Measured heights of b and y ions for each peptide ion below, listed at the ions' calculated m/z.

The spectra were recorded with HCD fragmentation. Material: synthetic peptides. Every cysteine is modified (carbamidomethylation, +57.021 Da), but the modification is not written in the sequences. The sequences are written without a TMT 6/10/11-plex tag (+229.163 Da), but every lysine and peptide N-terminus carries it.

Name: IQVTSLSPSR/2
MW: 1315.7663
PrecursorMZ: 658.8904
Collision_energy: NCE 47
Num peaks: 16
175.1190 75 y(1)
262.1510 4 y(2)
343.2543 68 b(1)
359.2037 27 y(3)
446.2358 16 y(4)
471.3128 100 b(2)
559.3198 8 y(5)
570.3813 35 b(3)
646.3519 10 y(6)
671.4290 31 b(4)
747.3995 10 y(7)
758.4610 32 b(5)
846.4680 8 y(8)
871.5450 4 b(6)
958.5771 3 b(7)
974.5266 9 y(9)

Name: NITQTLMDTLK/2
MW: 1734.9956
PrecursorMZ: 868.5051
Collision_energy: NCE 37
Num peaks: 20
344.2131 100 b(1)
376.2757 76 y(1)
457.2972 56 b(2)
489.3598 26 y(2)
558.3448 38 b(3)
590.4075 90 y(3)
686.4034 41 b(4)
705.4344 31 y(4)
787.4511 44 b(5)
836.4749 38 y(5)
900.5352 34 b(6)
949.5590 24 y(6)
1031.5757 17 b(7)
1050.6067 31 y(7)
1146.6027 45 b(8)
1178.6653 14 y(8)
1247.6503 12 b(9)
1279.7129 31 y(9)
1360.7344 7 b(10)
1392.7970 11 y(10)

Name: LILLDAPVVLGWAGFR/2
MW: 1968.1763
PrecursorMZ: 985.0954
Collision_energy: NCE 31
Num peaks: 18
175.1190 18 y(1)
343.2543 98 b(1)
450.2459 6 y(4)
456.3383 94 b(2)
569.4224 71 b(3)
682.5065 45 b(4)
693.3467 11 y(6)
797.5334 100 b(5)
806.4308 6 y(7)
868.5705 44 b(6)
1064.6917 10 b(8)
1101.6204 61 y(10)
1163.7601 12 b(9)
1172.6575 69 y(11)
1287.6844 34 y(12)
1400.7686 19 y(13)
1513.8525 22 y(14)
1626.9366 6 y(15)

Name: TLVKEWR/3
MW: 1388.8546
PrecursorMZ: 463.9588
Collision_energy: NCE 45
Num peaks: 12
175.1190 92 y(1)
331.2179 59 b(1)
361.1983 100 y(2)
424.2530 2 y(4) 2+
444.3019 75 b(2)
450.8178 29 b(4) 2+
473.7872 3 y(5) 2+
490.2408 6 y(3)
530.3292 2 y(6) 2+
543.3704 37 b(3)
847.4988 4 y(4)
946.5671 3 y(5)

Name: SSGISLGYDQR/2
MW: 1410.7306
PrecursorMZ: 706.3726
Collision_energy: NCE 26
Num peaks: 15
175.1190 5 y(1)
303.1775 100 y(2)
317.2022 4 b(1)
404.2343 4 b(2)
418.2045 2 y(3)
574.3398 5 b(4)
661.3718 4 b(5)
774.4559 4 b(6)
831.4774 4 b(7)
838.4053 3 y(7)
994.5406 5 b(8)
1008.5109 3 y(9)
1095.5430 5 y(10)
1109.5676 81 b(9)
1237.6262 3 b(10)

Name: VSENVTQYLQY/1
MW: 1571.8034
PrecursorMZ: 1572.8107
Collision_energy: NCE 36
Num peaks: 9
329.2386 32 b(1)
416.2707 18 b(2)
545.3132 42 b(3)
659.3562 100 b(4)
758.4246 45 b(5)
859.4723 38 b(6)
987.5308 53 b(7)
1150.5941 24 b(8)
1263.6782 8 b(9)

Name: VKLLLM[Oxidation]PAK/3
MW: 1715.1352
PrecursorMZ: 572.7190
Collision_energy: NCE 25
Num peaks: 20
272.6864 10 y(3) 2+
329.2386 2 b(1)
343.7519 3 b(2) 2+
346.2041 10 y(4) 2+
376.2757 6 y(1)
400.2939 7 b(3) 2+
447.3128 3 y(2)
456.8360 34 b(4) 2+
513.3780 46 b(5) 2+
544.3656 66 y(3)
586.8957 100 b(6) 2+
670.9406 4 b(8) 2+
691.4010 16 y(4)
694.4592 4 y(8) 2+
799.5806 1 b(3)
804.4851 11 y(5)
912.6647 5 b(4)
917.5692 2 y(6)
1025.7487 6 b(5)
1172.7841 2 b(6)

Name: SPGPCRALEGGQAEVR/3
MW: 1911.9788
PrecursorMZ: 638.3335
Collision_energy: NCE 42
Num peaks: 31
175.1190 99 y(1)
274.1874 93 y(2)
317.2022 61 b(1)
403.2299 5 y(3)
414.2550 2 b(2)
442.7341 10 b(6) 2+
471.2765 100 b(3)
474.2671 9 y(4)
478.2527 7 b(7) 2+
534.7947 8 b(8) 2+
593.3204 1 y(11) 2+
599.3160 12 b(9) 2+
602.3256 3 y(5)
627.8267 8 b(10) 2+
656.3375 17 b(11) 2+
659.3471 8 y(6)
716.3686 47 y(7)
720.3668 17 b(12) 2+
721.8621 1 y(13) 2+
728.3599 9 b(5)
750.3728 3 y(14) 2+
755.8853 3 b(13) 2+
798.8992 7 y(15) 2+
820.4066 3 b(14) 2+
845.4112 30 y(8)
869.9409 2 b(15) 2+
884.4610 3 b(6)
958.4952 20 y(9)
1029.5323 29 y(10)
1311.6677 3 b(11)
1439.7263 4 b(12)

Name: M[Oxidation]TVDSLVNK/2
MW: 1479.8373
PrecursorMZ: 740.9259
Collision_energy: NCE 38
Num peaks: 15
376.2757 67 y(1)
377.2056 31 b(1)
478.2533 13 b(2)
490.3187 100 y(2)
577.3217 8 b(3)
589.3871 54 y(3)
692.3486 20 b(4)
702.4711 26 y(4)
779.3807 10 b(5)
789.5032 91 y(5)
892.4647 9 b(6)
904.5301 35 y(6)
991.5331 6 b(7)
1003.5985 50 y(7)
1104.6462 30 y(8)

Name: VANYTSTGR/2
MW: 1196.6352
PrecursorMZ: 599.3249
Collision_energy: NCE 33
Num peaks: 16
175.1190 31 y(1)
232.1404 6 y(2)
329.2386 70 b(1)
333.1881 4 y(3)
400.2757 30 b(2)
420.2201 10 y(4)
514.3187 32 b(3)
521.2678 10 y(5)
677.3820 31 b(4)
684.3311 13 y(6)
778.4297 28 b(5)
798.3741 34 y(7)
865.4617 25 b(6)
869.4112 100 y(8)
966.5094 13 b(7)
1023.5308 19 b(8)

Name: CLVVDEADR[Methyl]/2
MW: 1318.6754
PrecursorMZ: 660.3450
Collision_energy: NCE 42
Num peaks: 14
189.1346 100 y(1)
304.1616 3 y(2)
375.1987 18 y(3)
390.2009 49 b(1)
503.2849 32 b(2)
504.2412 35 y(4)
602.3533 28 b(3)
619.2682 4 y(5)
701.4218 7 b(4)
718.3366 5 y(6)
816.4487 19 b(5)
930.4891 4 y(8)
945.4913 5 b(6)
1131.5553 2 b(8)